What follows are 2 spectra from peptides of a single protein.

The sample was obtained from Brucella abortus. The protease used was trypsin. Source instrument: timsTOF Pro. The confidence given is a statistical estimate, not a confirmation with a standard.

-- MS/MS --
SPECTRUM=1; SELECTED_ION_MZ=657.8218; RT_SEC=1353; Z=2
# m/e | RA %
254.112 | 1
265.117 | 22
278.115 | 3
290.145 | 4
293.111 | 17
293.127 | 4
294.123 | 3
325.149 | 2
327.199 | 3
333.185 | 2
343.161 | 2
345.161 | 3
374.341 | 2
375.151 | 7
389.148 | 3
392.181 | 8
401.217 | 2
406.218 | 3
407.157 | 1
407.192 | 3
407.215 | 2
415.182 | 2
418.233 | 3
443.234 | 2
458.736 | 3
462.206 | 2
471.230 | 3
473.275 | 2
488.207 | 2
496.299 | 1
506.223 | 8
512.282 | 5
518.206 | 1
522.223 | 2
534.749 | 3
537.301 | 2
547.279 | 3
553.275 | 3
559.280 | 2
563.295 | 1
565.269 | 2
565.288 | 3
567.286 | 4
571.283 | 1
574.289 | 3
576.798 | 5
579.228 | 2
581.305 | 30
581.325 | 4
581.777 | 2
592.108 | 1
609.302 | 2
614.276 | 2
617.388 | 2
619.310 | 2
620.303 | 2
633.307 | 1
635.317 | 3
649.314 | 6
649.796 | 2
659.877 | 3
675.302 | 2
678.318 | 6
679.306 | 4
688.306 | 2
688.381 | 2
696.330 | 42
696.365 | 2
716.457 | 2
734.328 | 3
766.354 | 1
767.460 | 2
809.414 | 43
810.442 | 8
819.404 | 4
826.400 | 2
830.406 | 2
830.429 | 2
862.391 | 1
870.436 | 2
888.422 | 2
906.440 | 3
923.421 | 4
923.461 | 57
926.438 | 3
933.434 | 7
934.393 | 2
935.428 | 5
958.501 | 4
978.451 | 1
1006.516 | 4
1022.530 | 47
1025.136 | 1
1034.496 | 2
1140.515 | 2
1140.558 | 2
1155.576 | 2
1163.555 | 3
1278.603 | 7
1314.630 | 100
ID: YEVNIDYKDR, high
What each peak is:
1314.630: parent
923.461: y7
1022.530: y8
809.414: y6
696.330: y5
581.305: y4
265.117: a2
293.111: b2
506.223: b4
392.181: b3
649.314: parent-NH3(2+)
678.318: y5-H2O
290.145: y2
567.286: y9-H2O(2+)
679.306: y5-NH3
407.192: internal-DYK
906.440: y7-NH3
734.328: b6
327.199: internal-VNI
418.233: y3
343.161: internal-EVN
325.149: internal-EVN-H2O
401.217: y3-NH3
488.207: b4-H2O
619.310: b5
1140.515: b9
563.295: y4-H2O

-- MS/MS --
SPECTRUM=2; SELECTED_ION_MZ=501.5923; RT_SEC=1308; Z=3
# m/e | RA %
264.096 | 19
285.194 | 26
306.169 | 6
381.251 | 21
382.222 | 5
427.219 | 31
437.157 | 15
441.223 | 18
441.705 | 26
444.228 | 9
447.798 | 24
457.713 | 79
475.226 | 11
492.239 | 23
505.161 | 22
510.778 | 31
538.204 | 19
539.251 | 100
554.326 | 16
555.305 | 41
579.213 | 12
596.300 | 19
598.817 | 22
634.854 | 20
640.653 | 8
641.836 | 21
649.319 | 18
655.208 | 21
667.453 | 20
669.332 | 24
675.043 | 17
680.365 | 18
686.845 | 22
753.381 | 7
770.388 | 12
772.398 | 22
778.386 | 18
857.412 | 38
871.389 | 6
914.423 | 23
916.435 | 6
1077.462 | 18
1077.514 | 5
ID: IAQIYGSTDIHER, high
What each peak is:
539.251: y9(2+)
457.713: y8(2+)
857.412: y7
285.194: a3
669.332: y5
914.423: y8
441.223: y3
770.388: y6
1077.514: y9

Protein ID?
CTP synthase (pyrG, Q57D05).

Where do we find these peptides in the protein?
IAQIYGSTDIHER (453-465), YEVNIDYKDR (470-479).

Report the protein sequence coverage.
Coverage = 23/542 residues = 4%.